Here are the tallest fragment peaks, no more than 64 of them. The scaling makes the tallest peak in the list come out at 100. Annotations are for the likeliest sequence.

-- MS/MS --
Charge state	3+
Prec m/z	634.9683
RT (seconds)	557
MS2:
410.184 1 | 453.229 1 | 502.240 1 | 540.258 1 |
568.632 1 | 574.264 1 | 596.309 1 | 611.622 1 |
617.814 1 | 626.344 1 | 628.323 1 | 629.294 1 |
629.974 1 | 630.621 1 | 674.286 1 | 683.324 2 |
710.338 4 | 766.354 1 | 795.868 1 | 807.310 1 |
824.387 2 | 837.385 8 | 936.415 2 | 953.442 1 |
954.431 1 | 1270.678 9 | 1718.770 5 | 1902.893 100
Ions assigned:
ion	m/z
b10++	540.258
precursor-NH3+++	629.294
y11++	683.324
y5	710.338
y6	824.387
b8	837.385
y14	1718.770
precursor	1902.893
Peptide matches:
1) ALESHGNQIENDYKER (0.90)
Molecular formula: C79H123N25O30
Theoretical neutral mass: 1901.8868 Da
Share of listed intensity explained: 80%
Observed mass: 1901.883 Da
Order not fixed by the main ion series: A1-L2, E3-H5, G6-Q8, I9-E10, D12-R16

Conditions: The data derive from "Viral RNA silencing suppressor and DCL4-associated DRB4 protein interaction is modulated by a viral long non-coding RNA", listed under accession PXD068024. The sample was taken from Nicotiana benthamiana. The sample: material: leaf; treatment: TurboID-EYFP-p14 (bait); extract: streptavidin enrichment of biotinylated proteins; dose: 200 µM biotin; time: 40 h post-infiltration plus 6 h biotin; method: timsTOF Pro 2, DDA. Digest: trypsin.